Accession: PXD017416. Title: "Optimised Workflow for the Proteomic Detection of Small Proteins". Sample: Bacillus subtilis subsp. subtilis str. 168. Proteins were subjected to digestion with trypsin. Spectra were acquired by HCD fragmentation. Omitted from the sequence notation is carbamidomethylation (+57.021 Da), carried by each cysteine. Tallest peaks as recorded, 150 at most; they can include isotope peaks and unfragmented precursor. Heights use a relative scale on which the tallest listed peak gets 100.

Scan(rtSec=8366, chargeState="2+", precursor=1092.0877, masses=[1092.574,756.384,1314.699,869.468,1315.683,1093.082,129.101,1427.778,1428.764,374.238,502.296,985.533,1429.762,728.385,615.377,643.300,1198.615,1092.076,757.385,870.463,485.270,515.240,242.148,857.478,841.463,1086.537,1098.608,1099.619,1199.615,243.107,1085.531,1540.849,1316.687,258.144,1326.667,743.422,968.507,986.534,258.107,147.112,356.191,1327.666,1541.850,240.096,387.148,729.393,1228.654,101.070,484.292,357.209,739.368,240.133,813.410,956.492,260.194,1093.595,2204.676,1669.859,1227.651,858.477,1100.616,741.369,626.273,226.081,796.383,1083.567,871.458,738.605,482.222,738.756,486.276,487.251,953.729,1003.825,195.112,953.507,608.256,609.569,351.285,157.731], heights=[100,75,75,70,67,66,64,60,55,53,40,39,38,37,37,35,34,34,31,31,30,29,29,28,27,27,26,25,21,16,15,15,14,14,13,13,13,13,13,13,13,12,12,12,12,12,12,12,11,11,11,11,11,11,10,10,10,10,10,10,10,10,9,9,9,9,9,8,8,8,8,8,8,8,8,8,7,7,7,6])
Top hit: KEGAEQIISEIQNQLQNLK
Reliability: confident, 99%
PTMs: none
Molecular formula: C93H159N27O33
Monoisotopic mass: 2182.1594 Da
Mass error: +0.7 ppm
Explained intensity: 67%
Residues the ladder does not order: K1-E2, G3-E5
Peaks accounted for: immonium Q at 101.070; y1-H2O at 129.101; y1 at 147.112; int EQ-H2O at 240.096; b2-H2O at 240.133; int QI at 242.148; int QN at 243.107; int EQ at 258.107; b2 at 258.144; y2 at 260.194; int IQN at 356.191; y3-NH3 at 357.209; y3 at 374.238; int EGAE at 387.148; y4-NH3 at 485.270; y4-NH3 iso1 at 486.276; a5 at 487.251; y4 at 502.296; b5 at 515.240; y5 at 615.377; b6-NH3 at 626.273; b6 at 643.300; a7 at 728.385; a7 iso1 at 729.393; b7-NH3 at 739.368; y6 at 743.422; b7 at 756.384; b7 iso1 at 757.385; y7 at 857.478; y7 iso1 at 858.477; b8 at 869.468; b9 at 956.492; y8-NH3 at 968.507; y8 at 985.533; y8 iso1 at 986.534; p-NH3++ at 1083.567; b10 at 1085.531; p++ at 1092.076; y9 at 1098.608; y9 iso1 at 1099.619; y9 iso2 at 1100.616; b11 at 1198.615; b11 iso1 at 1199.615; y10 at 1227.651; y10 iso1 at 1228.654; y11 at 1314.699; b12 at 1326.667; b12 iso1 at 1327.666; y12 at 1427.778; y13 at 1540.849; y13 iso1 at 1541.850